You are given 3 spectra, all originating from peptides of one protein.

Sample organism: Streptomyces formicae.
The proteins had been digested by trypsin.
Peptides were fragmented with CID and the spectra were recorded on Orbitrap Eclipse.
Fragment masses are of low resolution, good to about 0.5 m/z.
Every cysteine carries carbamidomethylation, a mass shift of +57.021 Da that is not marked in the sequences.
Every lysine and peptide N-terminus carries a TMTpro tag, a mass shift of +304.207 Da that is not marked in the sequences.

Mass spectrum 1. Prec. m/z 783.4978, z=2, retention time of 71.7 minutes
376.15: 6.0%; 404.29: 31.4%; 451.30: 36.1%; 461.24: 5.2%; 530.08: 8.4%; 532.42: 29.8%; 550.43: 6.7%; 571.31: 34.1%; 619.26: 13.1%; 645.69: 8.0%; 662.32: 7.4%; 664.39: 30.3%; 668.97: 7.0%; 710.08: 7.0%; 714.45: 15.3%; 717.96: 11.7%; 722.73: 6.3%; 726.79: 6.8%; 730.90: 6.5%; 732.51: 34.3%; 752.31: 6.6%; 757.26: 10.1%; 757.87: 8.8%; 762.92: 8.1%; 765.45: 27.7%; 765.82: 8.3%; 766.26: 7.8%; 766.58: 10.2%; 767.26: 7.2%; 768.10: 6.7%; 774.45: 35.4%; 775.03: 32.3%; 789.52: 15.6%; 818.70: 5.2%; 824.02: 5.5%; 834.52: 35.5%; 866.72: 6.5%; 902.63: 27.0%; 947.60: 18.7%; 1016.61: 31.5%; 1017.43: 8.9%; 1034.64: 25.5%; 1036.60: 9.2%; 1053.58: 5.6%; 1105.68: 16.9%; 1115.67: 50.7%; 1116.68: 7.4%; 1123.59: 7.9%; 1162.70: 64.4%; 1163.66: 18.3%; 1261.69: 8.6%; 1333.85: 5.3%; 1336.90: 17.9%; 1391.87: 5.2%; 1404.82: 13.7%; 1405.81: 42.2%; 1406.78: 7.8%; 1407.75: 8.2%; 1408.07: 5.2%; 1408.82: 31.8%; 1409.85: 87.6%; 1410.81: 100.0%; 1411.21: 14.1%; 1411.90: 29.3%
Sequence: VGASLGLNVK (0.99)
Assignments:
a1+: 376.15
b1+: 404.29
y1+: 451.30
b2+: 461.24
b3+ or y2-H2O+: 532.42
y2+: 550.43
b4+: 619.26
y3+: 664.39
b5-H2O+: 714.45
b5+: 732.51
parent-H2O++: 774.45
b6+: 789.52
y5+: 834.52
b7+: 902.63
y6+: 947.60
b8+: 1016.61
b8+ M+1: 1017.43
y7+: 1034.64
y8+: 1105.68
b9+: 1115.67
b9+ M+1: 1116.68
y9+: 1162.70
y9+ M+1: 1163.66

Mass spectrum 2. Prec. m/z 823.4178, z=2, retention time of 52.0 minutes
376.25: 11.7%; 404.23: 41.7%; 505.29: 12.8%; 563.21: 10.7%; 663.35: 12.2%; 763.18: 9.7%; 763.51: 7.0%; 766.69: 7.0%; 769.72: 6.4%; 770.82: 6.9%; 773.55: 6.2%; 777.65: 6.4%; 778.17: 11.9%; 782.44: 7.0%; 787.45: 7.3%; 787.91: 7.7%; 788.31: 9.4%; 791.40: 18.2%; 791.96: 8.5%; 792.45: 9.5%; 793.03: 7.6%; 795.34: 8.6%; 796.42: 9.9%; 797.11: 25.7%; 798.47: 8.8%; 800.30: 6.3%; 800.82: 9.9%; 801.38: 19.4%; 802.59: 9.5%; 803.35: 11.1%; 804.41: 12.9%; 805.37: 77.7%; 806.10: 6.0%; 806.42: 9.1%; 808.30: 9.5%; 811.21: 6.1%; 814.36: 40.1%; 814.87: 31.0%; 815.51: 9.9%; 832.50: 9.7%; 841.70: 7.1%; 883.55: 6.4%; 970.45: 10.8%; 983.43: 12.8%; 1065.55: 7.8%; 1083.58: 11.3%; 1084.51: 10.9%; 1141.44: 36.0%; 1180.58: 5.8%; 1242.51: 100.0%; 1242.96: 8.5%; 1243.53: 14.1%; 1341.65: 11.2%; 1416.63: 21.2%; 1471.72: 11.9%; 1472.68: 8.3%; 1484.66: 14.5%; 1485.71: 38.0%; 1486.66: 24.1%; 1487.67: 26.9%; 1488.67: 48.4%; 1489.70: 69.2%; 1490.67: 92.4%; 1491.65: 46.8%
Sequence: VTGTYGSLNCNR (0.99)
Assignments:
a1+: 376.25
b1+: 404.23
b2+: 505.29
y4+: 563.21
b4+: 663.35
y6+: 763.18
a5+: 798.47
y7-NH3+: 803.35
parent-H2O++: 814.36
b6+: 883.55
b7+: 970.45
y8+: 983.43
b8-H2O+: 1065.55
b8+: 1083.58
y10+: 1141.44
b9-NH3+: 1180.58
y11+: 1242.51
b11+: 1471.72
b11+ M+1: 1472.68

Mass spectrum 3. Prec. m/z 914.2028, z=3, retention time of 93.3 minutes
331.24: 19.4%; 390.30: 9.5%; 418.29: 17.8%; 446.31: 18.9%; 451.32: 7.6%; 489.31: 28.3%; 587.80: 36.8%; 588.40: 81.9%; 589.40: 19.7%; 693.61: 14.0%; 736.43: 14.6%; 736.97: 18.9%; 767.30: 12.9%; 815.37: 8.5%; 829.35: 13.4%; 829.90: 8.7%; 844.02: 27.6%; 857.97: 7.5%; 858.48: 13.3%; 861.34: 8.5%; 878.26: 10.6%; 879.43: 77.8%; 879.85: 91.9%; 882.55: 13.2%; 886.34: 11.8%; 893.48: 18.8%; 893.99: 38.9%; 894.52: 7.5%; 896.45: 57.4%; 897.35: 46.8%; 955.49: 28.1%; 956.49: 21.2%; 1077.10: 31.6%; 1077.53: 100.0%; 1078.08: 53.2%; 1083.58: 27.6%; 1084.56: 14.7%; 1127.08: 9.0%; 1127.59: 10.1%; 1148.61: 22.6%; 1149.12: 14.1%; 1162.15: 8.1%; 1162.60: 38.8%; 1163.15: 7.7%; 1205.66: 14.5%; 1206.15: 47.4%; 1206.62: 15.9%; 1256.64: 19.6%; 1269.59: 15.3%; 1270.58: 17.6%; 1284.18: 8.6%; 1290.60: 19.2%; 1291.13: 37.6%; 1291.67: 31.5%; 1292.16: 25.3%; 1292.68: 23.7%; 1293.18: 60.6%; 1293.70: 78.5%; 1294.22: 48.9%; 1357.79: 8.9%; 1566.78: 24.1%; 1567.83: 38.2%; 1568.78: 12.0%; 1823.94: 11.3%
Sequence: IAVPGKPLSWGAPLLADDGVR (0.99)
Assignments:
y3+: 331.24
a1+: 390.30
b1+: 418.29
y4+: 446.31
b2+: 489.31
b6++: 587.80
b3+: 588.40
b3+ M+1: 589.40
b9++: 736.97
b10++: 829.35
b11++: 857.97
y8+: 858.48
b12++: 893.99
y9+: 955.49
y9+ M+1: 956.49
y18++: 1077.53
y11+: 1083.58
y11+ M+1: 1084.56
y19++: 1127.08
b17++: 1148.61
y20++: 1162.60
b18++: 1206.15
y12+: 1269.59
b20++: 1284.18
y15+: 1566.78

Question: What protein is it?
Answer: Secreted protein (KY5_7565, A0A291QM91).

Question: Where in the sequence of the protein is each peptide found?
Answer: VGASLGLNVK (121-130), VTGTYGSLNCNR (162-173), IAVPGKPLSWGAPLLADDGVR (286-306).

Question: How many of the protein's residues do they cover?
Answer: covered=43; length=425 residues; coverage=10%